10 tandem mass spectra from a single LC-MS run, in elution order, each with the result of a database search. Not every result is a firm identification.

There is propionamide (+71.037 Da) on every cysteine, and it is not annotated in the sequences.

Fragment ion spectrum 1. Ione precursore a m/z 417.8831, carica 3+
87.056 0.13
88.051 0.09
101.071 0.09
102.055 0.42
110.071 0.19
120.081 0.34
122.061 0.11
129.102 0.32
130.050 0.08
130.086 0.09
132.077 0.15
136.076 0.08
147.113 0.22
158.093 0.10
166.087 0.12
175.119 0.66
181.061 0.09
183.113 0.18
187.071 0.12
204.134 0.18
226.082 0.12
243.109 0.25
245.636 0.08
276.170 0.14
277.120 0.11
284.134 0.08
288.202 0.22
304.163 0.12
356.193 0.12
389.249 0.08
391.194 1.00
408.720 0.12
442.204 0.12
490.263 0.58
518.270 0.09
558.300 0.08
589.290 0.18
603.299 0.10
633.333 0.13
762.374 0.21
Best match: KFVGGSGQ[Deamidated]VSER, probability 85%; or KFVGGSGQVSER at M+1, probability 15%
PTMs: deamidation on Q8
Molecular formula: C53H86N16O19
Intensity explained: 52%
Peak annotations for the first candidate: imm. E = 102.055 | imm. F = 120.081 | y1-NH3 = 158.093 | y1 = 175.119 | internal-GQ[Deamidated] = 187.071 | y4²⁺ = 245.636 | b2 = 276.170 | y2 = 304.163 | y3 = 391.194 | y4 = 490.263 | b6-H2O = 558.300 | b7 = 633.333 | b8 = 762.374

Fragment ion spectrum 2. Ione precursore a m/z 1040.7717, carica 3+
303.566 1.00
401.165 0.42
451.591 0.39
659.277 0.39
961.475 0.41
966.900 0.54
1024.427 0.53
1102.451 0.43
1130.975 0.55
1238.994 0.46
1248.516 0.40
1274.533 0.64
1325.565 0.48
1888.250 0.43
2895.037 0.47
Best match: AAEEATAESGGVN[Deamidated]GGEEQGTGKGEEDEPEER, probability 60%; or anything else, probability 40%
Peak annotations: b4 = 401.165 | y18²⁺ = 966.900 | y19²⁺ = 1024.427 | y21²⁺ = 1102.451 | y22²⁺ = 1130.975 | y24²⁺ = 1238.994 | y11 = 1274.533

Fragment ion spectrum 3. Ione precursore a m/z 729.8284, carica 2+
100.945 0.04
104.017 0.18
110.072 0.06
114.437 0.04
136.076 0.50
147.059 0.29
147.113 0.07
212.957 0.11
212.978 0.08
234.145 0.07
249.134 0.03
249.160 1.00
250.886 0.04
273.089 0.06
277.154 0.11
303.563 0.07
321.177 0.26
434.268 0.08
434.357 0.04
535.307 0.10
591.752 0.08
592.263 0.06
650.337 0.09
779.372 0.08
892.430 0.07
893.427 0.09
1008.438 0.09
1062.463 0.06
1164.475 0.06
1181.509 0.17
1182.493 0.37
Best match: YICDNQ[Deamidated]DTISSK, probability 60%; or YICDN[Deamidated]QDTISSK, probability 35%
Peak annotations for the first candidate: imm. Y = 136.076 | y1 = 147.113 | y2 = 234.145 | a2 = 249.160 | b2 = 277.154 | y3 = 321.177 | y4 = 434.268 | y5 = 535.307 | y10²⁺ = 591.752 | y6 = 650.337 | y7 = 779.372 | y8 = 893.427 | y9 = 1008.438 | y10-H2O = 1164.475 | y10 = 1182.493

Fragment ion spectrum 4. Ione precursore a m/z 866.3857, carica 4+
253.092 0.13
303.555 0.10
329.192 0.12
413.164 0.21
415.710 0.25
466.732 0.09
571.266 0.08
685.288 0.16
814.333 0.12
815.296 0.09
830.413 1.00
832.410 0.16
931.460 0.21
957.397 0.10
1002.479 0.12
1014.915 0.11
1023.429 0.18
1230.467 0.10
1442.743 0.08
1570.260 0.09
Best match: DHGFEVESTSPEDKTPSSDPEADATPFQEGPR at M+3, probability 60%; or anything else, probability 40%
Peak annotations: b2 = 253.092 | y3 = 329.192 | internal-DPEA = 413.164 | y7²⁺ = 415.710 | internal-PEDKT = 571.266 | b6 = 685.288 | b7 = 814.333 | y7 = 830.413 | y8 = 931.460 | b18-NH3²⁺ = 957.397 | b19-NH3²⁺ = 1014.915 | b19²⁺ = 1023.429

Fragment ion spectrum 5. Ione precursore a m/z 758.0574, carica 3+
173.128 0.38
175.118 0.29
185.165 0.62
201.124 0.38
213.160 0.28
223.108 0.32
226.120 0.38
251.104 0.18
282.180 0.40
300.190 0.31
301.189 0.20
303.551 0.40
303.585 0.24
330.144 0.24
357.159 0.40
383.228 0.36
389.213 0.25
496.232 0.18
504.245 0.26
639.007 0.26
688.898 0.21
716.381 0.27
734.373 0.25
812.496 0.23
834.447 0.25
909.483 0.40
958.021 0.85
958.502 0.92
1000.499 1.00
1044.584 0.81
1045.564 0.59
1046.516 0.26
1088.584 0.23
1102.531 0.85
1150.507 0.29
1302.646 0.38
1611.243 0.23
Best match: MPQPPAEEPLHPLTYGQLPR at M+1, probability 90%
PTMs: none
Molecular formula: C103H159N27O29S
Intensity explained: 32%
Peak annotations: y1 = 175.118 | b3 = 357.159 | y17³⁺ = 639.007 | y6-NH3 = 716.381 | y7 = 834.447 | y16²⁺ = 909.483 | y17²⁺ = 958.021 | b18²⁺ = 1000.499 | y9 = 1044.584

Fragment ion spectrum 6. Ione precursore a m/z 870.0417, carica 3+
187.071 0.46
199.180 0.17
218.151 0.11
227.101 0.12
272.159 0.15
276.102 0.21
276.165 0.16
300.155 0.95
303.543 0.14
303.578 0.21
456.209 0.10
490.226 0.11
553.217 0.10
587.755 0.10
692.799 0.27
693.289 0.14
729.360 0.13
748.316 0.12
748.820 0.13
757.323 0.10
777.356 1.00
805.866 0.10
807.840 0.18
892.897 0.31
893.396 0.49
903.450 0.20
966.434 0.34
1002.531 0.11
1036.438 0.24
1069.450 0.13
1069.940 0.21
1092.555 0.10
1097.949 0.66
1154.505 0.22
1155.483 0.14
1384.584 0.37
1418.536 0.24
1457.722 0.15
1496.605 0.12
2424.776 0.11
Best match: not identified

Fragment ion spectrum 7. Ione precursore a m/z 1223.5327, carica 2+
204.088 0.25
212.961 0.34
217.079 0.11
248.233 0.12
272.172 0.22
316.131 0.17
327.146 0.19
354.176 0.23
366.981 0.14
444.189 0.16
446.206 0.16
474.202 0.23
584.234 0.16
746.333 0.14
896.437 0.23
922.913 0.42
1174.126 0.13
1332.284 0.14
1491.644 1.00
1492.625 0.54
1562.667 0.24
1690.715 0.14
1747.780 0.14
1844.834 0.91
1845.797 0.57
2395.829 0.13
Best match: GTWEQPGGAAP[Oxidation]M[Oxidation]GYDFWYQPR, probability 30%; or GTWEQPGGAAPM[Oxidation]GYDFW[Oxidation]YQPR, probability 5%; or anything else, probability 65%
Peak annotations for the first candidate: y2 = 272.172 | internal-WE = 316.131 | b3-H2O = 327.146 | internal-PGGAA = 354.176 | internal-WEQ = 444.189 | a4 = 446.206 | b4 = 474.202 | y11²⁺ = 746.333 | y6 = 896.437 | y16²⁺ = 922.913 | y11 = 1491.644 | y12 = 1562.667 | y14 = 1690.715 | y15 = 1747.780 | y16 = 1844.834

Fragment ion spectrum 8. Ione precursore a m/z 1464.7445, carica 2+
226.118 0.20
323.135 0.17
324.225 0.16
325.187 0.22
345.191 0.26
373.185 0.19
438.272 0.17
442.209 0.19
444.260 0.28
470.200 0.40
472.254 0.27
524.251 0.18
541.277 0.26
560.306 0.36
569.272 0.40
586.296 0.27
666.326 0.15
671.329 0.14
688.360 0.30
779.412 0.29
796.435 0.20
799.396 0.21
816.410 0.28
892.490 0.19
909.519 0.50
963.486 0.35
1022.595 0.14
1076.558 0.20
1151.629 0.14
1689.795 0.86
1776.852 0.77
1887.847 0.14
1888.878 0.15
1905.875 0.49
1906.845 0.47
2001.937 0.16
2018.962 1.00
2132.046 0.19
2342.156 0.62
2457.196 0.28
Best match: GPAFVNPLILESPEEEELFQQGELNK at M+1, probability 99%
PTMs: none
Molecular formula: C132H203N31O44
Intensity explained: 84%
Peak annotations: b3 = 226.118 | internal-PLI = 324.225 | internal-NPL = 325.187 | a4 = 345.191 | b4 = 373.185 | internal-NPLI = 438.272 | a5 = 444.260 | b5 = 472.254 | y5 = 560.306 | b6-NH3 = 569.272 | b6 = 586.296 | b7-NH3 = 666.326 | y6-NH3 = 671.329 | y6 = 688.360 | b8-NH3 = 779.412 | b8 = 796.435 | y7-NH3 = 799.396 | y7 = 816.410 | b9-NH3 = 892.490 | b9 = 909.519 | y8 = 963.486 | b10 = 1022.595 | y9 = 1076.558 | b11 = 1151.629 | y14 = 1689.795 | y15 = 1776.852 | y16-H2O = 1887.847 | y16-NH3 = 1888.878 | y16 = 1905.875 | y17-NH3 = 2001.937 | y17 = 2018.962 | y18 = 2132.046 | y20 = 2342.156

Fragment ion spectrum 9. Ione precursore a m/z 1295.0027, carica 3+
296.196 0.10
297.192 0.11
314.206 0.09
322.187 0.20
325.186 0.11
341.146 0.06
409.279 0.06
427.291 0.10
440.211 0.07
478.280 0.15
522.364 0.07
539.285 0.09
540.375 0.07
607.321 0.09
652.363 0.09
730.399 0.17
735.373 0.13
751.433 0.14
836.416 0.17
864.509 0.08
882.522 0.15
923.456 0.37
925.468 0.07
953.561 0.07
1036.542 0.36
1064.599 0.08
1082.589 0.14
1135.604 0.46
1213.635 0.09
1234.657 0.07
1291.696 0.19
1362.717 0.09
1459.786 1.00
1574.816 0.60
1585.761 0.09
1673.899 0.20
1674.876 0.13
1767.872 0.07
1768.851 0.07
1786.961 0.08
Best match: LSILLDQVAEMQDELSYFLVDPAGVVLSTQEGVFR at M+1, probability 99%
PTMs: none
Molecular formula: C175H277N41O56S
Intensity explained: 89%
Peak annotations: b3-H2O = 296.196 | b3 = 314.206 | y2 = 322.187 | internal-PAGV = 325.186 | internal-DPAG = 341.146 | b4-H2O = 409.279 | b4 = 427.291 | y4 = 478.280 | b5-H2O = 522.364 | b5 = 540.375 | y5 = 607.321 | y14²⁺ = 730.399 | y6 = 735.373 | y7 = 836.416 | b8-H2O = 864.509 | b8 = 882.522 | y8 = 923.456 | b9 = 953.561 | y9 = 1036.542 | b10-H2O = 1064.599 | b10 = 1082.589 | y10 = 1135.604 | b11 = 1213.635 | y11 = 1234.657 | y12 = 1291.696 | y13 = 1362.717 | y14 = 1459.786 | y15 = 1574.816 | b14 = 1585.761 | y16 = 1673.899 | b16-H2O = 1767.872 | b16-NH3 = 1768.851 | y17 = 1786.961

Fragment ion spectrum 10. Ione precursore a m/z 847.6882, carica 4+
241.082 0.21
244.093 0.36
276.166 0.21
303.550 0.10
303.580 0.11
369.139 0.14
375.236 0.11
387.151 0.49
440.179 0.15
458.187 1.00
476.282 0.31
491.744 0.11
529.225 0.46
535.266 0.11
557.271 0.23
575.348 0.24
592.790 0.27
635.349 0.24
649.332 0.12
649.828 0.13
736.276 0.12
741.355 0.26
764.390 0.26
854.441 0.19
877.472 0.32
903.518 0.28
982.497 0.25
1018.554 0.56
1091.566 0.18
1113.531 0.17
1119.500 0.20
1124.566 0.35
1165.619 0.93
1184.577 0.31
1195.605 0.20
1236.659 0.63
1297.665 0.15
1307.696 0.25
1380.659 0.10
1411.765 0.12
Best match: DLHDLFLQMALLVEQQADTLDVIEFNVQK at M+2, probability 75%; or DLHDLFLQMALLVEQQ[Deamidated]ADTLDVIEFNVQK at M+1, probability 5%; or DLHDLFLQMALLVEQ[Deamidated]QADTLDVIEFNVQK at M+1, probability 5%
Peak annotations for the first candidate: b8²⁺ = 491.744 | b9²⁺ = 557.271 | b10²⁺ = 592.790 | y5 = 635.349 | b11²⁺ = 649.332 | b6 = 741.355 | y6 = 764.390 | b7 = 854.441 | y7 = 877.472 | b8 = 982.497 | y9 = 1091.566 | b9 = 1113.531 | b10 = 1184.577 | b11 = 1297.665

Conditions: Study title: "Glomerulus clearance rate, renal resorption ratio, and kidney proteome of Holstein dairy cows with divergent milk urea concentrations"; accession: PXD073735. The sample analysed here came from Bos taurus. The study asks why Holstein dairy cows with high milk urea concentrations have lower renal clearance of urea, uric acid and creatinine. It compares renal clearance and the kidney cortex and medulla proteome of 9 high-milk-urea cows with 9 low-milk-urea cows kept on the same diet. Conditions of this sample: strain: German Holstein; material: kidney cortex and medulla; medium: total mixed ration, 15% crude protein. Digestion of the proteins employed trypsin. Instrument | Q Exactive HF.